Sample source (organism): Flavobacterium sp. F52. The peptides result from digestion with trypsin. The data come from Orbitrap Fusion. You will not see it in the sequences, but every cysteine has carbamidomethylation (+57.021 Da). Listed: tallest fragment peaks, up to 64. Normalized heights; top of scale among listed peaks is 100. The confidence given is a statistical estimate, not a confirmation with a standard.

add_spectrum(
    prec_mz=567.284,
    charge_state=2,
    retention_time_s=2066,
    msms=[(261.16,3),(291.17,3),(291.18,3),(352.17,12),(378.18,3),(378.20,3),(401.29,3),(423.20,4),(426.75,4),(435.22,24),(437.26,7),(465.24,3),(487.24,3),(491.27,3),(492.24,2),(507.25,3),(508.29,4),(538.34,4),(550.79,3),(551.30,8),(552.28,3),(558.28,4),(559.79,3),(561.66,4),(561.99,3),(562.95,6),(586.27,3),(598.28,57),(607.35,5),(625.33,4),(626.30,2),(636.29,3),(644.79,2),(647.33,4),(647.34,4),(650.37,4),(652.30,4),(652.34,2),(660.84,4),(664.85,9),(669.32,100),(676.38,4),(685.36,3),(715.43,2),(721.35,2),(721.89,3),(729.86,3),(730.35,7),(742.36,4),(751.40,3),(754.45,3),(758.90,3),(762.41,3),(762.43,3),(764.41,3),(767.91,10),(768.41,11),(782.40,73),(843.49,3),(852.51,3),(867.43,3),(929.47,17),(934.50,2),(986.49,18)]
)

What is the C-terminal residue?
It is lysine (K).

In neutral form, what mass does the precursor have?
It comes to 1132.553 Da, via (m/z − 1.00728) × 2.

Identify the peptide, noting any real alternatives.
FGFLAYGSGSK
Estimated confidence: confident, 99%

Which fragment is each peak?
mz,ion
291.17,y3
352.17,b3
378.20,y4
435.22,y5
465.24,y9^2
558.28,parent-H2O^2
598.28,y6
652.30,y7-NH3
669.32,y7
782.40,y8
929.47,y9
986.49,y10

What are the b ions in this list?
b3.

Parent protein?
Hydroxymethylglutaryl-CoA synthase (SAMN02927916_4194, A0ABY0M2H1, Flavobacterium anhuiense), residues 366 to 376 (other genes whose proteins hold it: 2).